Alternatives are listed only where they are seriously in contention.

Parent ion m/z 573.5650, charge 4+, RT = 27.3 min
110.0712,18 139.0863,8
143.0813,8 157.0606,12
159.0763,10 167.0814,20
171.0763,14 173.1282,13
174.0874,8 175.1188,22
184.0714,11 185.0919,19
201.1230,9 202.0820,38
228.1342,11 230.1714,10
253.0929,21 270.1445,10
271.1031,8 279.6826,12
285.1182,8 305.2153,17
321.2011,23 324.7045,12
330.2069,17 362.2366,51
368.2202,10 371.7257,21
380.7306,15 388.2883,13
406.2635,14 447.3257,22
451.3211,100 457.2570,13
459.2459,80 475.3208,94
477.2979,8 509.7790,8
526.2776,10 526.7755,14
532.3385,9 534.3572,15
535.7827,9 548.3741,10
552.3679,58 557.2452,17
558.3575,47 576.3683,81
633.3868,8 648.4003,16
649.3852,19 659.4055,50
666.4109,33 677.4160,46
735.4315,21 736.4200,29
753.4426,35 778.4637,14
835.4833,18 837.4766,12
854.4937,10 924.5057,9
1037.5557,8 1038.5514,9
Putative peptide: [TMTpro]-GLTTTGNSSLNSTSNTK[TMTpro]
Chance of being right: 99%
PTMs: a TMTpro tag on the N-terminus and a TMTpro tag on K17; Formula: C82[13C]14H165N23[15N]4O36; Mass error: +2.1 ppm; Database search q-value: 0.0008; Observed mass: 2290.231 Da; Order taken from the database: N7-S12
Interpreted peaks: y1 (451.32) | y2 (552.37) | y3 (666.41) | y4 (753.44) | y5 (854.49) | b1 (362.24) | b2 (475.32) | b3 (576.37) | b4 (677.42) | b5 (778.46) | b6 (835.48) | y2-18 (534.36) | y3-18 (648.40) | y3-17 (649.39) | y3-18^2 (324.70) | y4-18 (735.43) | y4-17 (736.42) | y4-18^2 (368.22) | y7-18 (1037.56) | b3-18 (558.36) | b4-18 (659.41) | a2 (447.33) | a3 (548.37) | internal TG (159.08) | internal SL-28 (173.13) | internal NS-28 (174.09) | internal NS-18 (184.07) | internal SL (201.12) | internal NS (202.08) | internal LN (228.13) | intact tag (305.22) | y7-18 13C (1038.55)

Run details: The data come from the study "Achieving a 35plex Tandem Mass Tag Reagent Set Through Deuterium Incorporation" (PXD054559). Taxon: Homo sapiens. Cleavage enzyme: trypsin. Fragmentation by HCD.